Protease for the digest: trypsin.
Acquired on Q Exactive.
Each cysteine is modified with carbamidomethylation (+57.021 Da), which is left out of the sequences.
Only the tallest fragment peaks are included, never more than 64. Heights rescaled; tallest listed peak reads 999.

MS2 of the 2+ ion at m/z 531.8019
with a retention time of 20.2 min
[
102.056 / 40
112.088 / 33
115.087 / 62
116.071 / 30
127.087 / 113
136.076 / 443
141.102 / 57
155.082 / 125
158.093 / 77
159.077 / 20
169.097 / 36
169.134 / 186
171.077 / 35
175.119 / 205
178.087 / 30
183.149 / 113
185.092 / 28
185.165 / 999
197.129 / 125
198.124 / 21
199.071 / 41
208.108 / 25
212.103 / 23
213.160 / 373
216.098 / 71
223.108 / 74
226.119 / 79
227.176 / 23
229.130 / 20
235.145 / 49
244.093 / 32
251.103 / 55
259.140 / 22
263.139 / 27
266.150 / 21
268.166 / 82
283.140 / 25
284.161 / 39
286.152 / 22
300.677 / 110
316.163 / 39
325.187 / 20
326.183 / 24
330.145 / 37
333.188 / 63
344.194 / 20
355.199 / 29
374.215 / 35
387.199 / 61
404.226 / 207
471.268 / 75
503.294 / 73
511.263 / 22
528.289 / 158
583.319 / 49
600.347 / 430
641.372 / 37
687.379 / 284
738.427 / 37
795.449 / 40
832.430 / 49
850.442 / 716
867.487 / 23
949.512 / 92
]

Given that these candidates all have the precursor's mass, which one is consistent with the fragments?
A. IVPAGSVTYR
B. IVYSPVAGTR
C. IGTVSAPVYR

B, which is IVYSPVAGTR. Matched b and y ions: 4 for A, 11 for B and 2 for C.

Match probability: 0.99
Annotated peaks: Imm-R-NH3 112.088; Imm-Y 136.076; y1-NH3 158.093; internal GT 159.077; internal PV-CO 169.134; y1 175.119; internal SP 185.092; a2 185.165; internal PV 197.129; b2 213.160; internal YS-CO 223.108; internal VY-CO 235.145; internal YS 251.103; y2-NH3 259.140; internal VY 263.139; internal SPV-H2O 266.150; internal PVA 268.166; internal SPV 284.161; y6++ 300.677; y3-NH3 316.163; internal PVAG 325.187; y3 333.188; y7++ 344.194; internal SPVA 355.199; y4-NH3 387.199; y4 404.226; y5 503.294; y6-NH3 583.319; y6 600.347; b6-H2O 641.372; y7 687.379; y8-H2O 832.430; y8 850.442; y9 949.512